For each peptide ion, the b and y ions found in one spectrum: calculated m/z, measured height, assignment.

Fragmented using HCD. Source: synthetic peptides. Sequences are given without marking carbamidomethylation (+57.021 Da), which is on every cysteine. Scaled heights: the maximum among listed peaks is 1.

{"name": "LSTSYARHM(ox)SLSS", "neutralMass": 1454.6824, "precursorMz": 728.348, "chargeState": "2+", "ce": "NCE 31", "productMz": [193.082,201.123,393.198,458.735,532.253,534.251,540.233,575.769,577.767,623.304,628.290,632.311,671.806,675.827,677.292,779.405,833.393,904.431,916.464,1063.499,1067.494,1150.531,1154.526,1255.574,1342.606], "abundance": [0.19,0.36,0.04,0.16,0.44,0.05,0.05,1.00,0.11,0.50,0.43,0.57,0.37,0.55,0.11,0.27,0.10,0.25,0.27,0.12,0.15,0.04,0.22,0.19,0.06], "assignment": ["y2","b2","y4","b8++","b9++","y9++","y5","b10++","y10++","b6","y11++","b11++","y12++","b12++","y6","b7","y7","y8","b8","b9","y9","b10","y10","y11","y12"]}

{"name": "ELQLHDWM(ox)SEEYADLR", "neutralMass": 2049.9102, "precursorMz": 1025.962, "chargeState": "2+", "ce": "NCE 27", "productMz": [175.119,288.203,371.193,403.230,474.267,621.336,637.330,736.362,766.373,784.328,840.870,904.899,961.441,982.448,1129.483,1315.562,1430.589,1567.648,1680.732,1763.722], "abundance": [0.04,1.00,0.26,0.06,0.05,0.17,0.07,0.20,0.04,0.32,0.15,0.04,0.08,0.16,0.06,0.20,0.29,0.25,0.06,0.18], "assignment": ["y1","y2","b3","y3","y4","b5","y5","b6","y6","y12++","y13++","y14++","y15++","y8","y9","y10","y11","y12","y13","b14"]}

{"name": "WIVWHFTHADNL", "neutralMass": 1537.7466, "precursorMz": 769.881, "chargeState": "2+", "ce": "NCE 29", "productMz": [132.102,246.145,300.171,399.239,432.209,477.725,554.280,569.268,570.765,589.798,620.299,647.312,670.315,676.841,704.333,722.377,817.384,869.446,954.443,970.493,1107.552,1140.522,1178.589,1239.591,1293.616,1352.675], "abundance": [0.06,0.12,1.00,0.37,0.03,0.11,0.14,0.18,0.12,0.09,0.27,0.24,0.24,0.05,0.33,0.11,0.22,0.06,0.44,0.09,0.07,0.47,0.04,0.43,0.05,0.04], "assignment": ["y1","y2","b2","b3","y4","y8++","b8++","y5","y9++","b9++","y10++","b10++","y6","y11++","b11++","b5","y7","b6","y8","b7","b8","y9","b9","y10","b10","y11"]}

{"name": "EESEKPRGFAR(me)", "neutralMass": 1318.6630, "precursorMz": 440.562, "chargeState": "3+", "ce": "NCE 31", "productMz": [189.135,259.092,310.685,359.211,423.259,464.262,487.780,531.296,595.817], "abundance": [0.08,0.02,0.03,0.58,0.52,0.04,0.21,1.00,0.18], "assignment": ["y1","b2","y5++","y6++","y7++","y4","y8++","y9++","y10++"]}

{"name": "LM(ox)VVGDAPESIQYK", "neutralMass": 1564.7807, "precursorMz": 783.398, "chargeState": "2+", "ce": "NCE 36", "productMz": [147.113,261.127,310.176,360.195,438.235,459.264,551.319,638.351,767.393,864.446,935.483,1050.510,1107.532,1206.600,1305.668], "abundance": [0.04,1.00,0.10,0.41,0.18,0.03,0.08,0.16,0.02,0.33,0.19,0.05,0.23,0.12,0.07], "assignment": ["y1","b2","y2","b3","y3","b4","y4","y5","y6","y7","y8","y9","y10","y11","y12"]}

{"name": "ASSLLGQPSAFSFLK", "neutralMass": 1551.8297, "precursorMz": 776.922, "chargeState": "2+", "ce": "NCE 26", "productMz": [147.113,159.076,246.108,260.197,359.193,407.265,472.277,494.297,529.298,597.830,641.366,654.372,657.357,712.403,799.435,896.488,1024.546,1081.568,1194.652,1307.736], "abundance": [0.03,0.02,0.06,0.03,0.21,0.02,0.15,0.05,0.04,0.02,0.04,0.02,0.09,0.02,0.02,1.00,0.10,0.81,0.24,0.01], "assignment": ["y1","b2","b3","y2","b4","y3","b5","y4","b6","y11++","y5","y12++","b7","y6","y7","y8","y9","y10","y11","y12"]}

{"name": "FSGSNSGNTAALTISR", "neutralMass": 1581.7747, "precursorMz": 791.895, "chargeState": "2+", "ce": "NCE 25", "productMz": [175.119,235.108,262.151,292.129,375.235,379.161,476.283,493.204,580.236,589.367,602.818,637.258,646.334,660.404,674.844,718.360,731.441,751.301,832.489,852.348,923.385,946.532,994.422,1003.553,1090.585,1107.506,1204.628,1208.554,1291.660,1321.638,1348.682,1435.714], "abundance": [0.11,0.16,0.55,0.04,0.33,0.16,1.00,0.17,0.11,0.55,0.07,0.04,0.11,0.69,0.39,0.26,0.62,0.10,0.53,0.07,0.08,0.33,0.09,0.92,0.73,0.13,0.40,0.04,0.10,0.05,0.12,0.02], "assignment": ["y1","b2","y2","b3","y3","b4","y4","b5","b6","y5","y12++","b7","y13++","y6","y14++","y15++","y7","b8","y8","b9","b10","y9","b11","y10","y11","b12","y12","b13","y13","b14","y14","y15"]}

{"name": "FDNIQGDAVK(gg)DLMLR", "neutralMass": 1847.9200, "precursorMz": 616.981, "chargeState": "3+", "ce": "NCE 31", "productMz": [175.119,263.103,288.203,377.146,419.243,445.250,490.230,494.784,530.303,532.328,587.816,616.327,618.288,647.354,680.356,736.898,790.337,793.920,851.433,861.374,889.492,988.561,1059.598,1174.625,1231.646,1359.705], "abundance": [0.28,0.56,0.24,0.61,0.41,0.37,0.17,0.29,0.15,0.43,0.08,0.22,0.05,1.00,0.24,0.22,0.06,0.14,0.12,0.06,0.73,0.13,0.11,0.06,0.25,0.07], "assignment": ["y1","b2","y2","b3","y3","y6++","b4","y7++","y8++","y4","y9++","y10++","b5","y5","y11++","y12++","b7","y13++","y14++","b8","y6","y7","y8","y9","y10","y11"]}